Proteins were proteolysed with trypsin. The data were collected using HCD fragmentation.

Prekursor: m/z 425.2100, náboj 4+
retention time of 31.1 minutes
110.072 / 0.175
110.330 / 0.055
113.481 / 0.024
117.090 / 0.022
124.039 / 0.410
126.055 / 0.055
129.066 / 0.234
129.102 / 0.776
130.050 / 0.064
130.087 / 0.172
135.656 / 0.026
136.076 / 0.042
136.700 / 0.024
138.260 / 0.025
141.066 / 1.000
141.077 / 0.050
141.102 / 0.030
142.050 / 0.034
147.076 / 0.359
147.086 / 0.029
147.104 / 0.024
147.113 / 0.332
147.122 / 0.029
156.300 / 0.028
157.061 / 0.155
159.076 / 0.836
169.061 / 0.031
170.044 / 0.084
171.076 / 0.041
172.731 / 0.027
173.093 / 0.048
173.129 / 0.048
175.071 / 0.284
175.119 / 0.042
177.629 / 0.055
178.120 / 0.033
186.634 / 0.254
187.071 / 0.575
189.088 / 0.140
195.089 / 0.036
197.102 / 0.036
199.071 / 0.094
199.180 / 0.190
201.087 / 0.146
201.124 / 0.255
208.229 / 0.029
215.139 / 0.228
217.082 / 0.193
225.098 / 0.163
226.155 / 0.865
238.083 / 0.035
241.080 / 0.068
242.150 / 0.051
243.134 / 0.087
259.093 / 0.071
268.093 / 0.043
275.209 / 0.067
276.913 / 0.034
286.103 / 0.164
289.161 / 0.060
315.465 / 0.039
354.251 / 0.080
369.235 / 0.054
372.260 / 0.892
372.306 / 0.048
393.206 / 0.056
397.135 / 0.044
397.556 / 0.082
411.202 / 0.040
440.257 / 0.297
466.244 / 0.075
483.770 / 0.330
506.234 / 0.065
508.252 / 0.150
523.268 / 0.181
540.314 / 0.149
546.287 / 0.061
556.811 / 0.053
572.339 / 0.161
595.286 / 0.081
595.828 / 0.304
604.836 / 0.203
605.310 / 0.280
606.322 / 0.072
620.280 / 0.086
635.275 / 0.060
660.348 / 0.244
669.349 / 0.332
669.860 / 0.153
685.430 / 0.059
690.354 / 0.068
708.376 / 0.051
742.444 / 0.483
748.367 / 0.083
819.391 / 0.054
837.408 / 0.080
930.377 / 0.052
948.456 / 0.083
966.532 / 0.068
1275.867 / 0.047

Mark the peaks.
147.113 y1 +K, 275.209 y2 +K, 372.260 y3 +P, 186.634 y3++, 572.339 y5 +AE, 685.430 y6 +L, 742.444 y7 +G, 440.257 y8++ +H, 966.532 y9 +S, 483.770 y9++, 540.314 y10++ +L, 604.836 y11++ +E, 669.349 y12++ +E, 187.071 b2 +GE, 129.102 y1-H2O, 130.087 y1-NH3, 354.251 y3-H2O, 178.120 y3-NH3++, 242.150 y4-H2O++, 595.828 y11-H2O++, 660.348 y12-H2O++, 169.061 b2-H2O, 159.076 a2, 110.072 imm. H

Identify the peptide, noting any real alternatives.
1. GESSEELSHGLAEPKK: 0.90

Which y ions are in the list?
y1, y2, y3, y5, y6, y7, y8, y9, y10, y11 and y12.

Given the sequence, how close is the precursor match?
Calculation gives m/z 425.2140, hence an error of -9.3 ppm.

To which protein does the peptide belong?
Clarin-3 (CLRN3, Q8NCR9), residues 58 to 73.

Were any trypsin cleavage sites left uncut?
The sequence shows 1: after K15.